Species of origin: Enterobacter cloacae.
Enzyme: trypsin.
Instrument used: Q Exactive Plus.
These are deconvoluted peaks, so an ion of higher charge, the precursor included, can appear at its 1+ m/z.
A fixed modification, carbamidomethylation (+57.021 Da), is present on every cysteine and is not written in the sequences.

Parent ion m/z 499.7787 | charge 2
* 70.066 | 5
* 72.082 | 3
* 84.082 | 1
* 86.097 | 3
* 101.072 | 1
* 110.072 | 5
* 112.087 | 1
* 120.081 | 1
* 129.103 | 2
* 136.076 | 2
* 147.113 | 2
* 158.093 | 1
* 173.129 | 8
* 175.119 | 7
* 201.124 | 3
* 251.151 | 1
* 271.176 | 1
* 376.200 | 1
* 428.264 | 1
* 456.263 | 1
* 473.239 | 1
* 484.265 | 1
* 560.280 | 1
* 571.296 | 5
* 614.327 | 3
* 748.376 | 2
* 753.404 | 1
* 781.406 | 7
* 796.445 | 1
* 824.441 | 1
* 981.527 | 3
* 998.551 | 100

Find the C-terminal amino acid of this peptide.
R = arginine.

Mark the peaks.
y1: 175.119
y5: 571.296
y8++: 456.263
b2: 201.124
b4: 428.264
b7: 753.404
b8: 824.441
y1-NH3: 158.093
y7-NH3: 781.406
a2: 173.129
a8: 796.445
precursor: 998.551
imm P: 70.066
imm L/I: 86.097
imm R-NH3: 112.087

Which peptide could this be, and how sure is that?
SIARPNNAR
Conf.: near certain
Runners-up: none